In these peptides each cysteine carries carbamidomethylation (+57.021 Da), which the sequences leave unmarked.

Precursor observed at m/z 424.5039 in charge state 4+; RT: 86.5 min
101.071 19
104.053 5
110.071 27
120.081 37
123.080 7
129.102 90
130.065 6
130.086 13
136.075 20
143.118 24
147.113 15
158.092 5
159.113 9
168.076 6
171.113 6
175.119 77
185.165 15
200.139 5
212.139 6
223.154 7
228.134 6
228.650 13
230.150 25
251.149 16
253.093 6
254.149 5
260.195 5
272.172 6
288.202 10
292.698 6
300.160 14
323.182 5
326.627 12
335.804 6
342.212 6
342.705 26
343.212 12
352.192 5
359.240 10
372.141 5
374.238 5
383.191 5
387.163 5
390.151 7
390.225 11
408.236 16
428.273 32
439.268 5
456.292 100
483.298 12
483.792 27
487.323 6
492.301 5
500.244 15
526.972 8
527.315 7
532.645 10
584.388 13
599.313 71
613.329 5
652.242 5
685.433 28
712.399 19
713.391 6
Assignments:
- 175.119: y_1 +R
- 288.202: y_2 +I
- 359.240: y_3 +A
- 456.292: y_4 +P
- 228.650: y_4++
- 584.388: y_5 +K
- 292.698: y_5++
- 685.433: y_6 +T
- 428.273: y_8++ +GI
- 492.301: y_9++ +Q
- 532.645: y_14+++
- 599.313: b_5
- 300.160: b_5++
- 712.399: b_6 +I
- 158.092: y_1-NH3
- 342.212: y_3-NH3
- 439.268: y_4-NH3
- 483.298: y_9-H2O++
- 483.792: y_9-NH3++
- 185.165: a_2
- 143.118: internal GI-CO
- 171.113: internal GI
- 212.139: internal TK-H2O
- 230.150: internal TK
- 387.163: internal RDN[Deamidated]
- 500.244: internal LRDN[Deamidated]
- 101.071: Q immonium
Candidate sequences: {"VLRDN[Deamidated]IQGITKPAIR": 0.99}
Modifications: deamidation on N5; Molecular formula: C74H131N23O22; Mass error: +1.5 ppm; Matched intensity: 57%; Cleavages seen: 10 of 14; Precursor neutral mass: 1693.986 Da

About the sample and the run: The biological source of the sample is Homo sapiens. The peptides result from digestion with trypsin. Fragmented by HCD.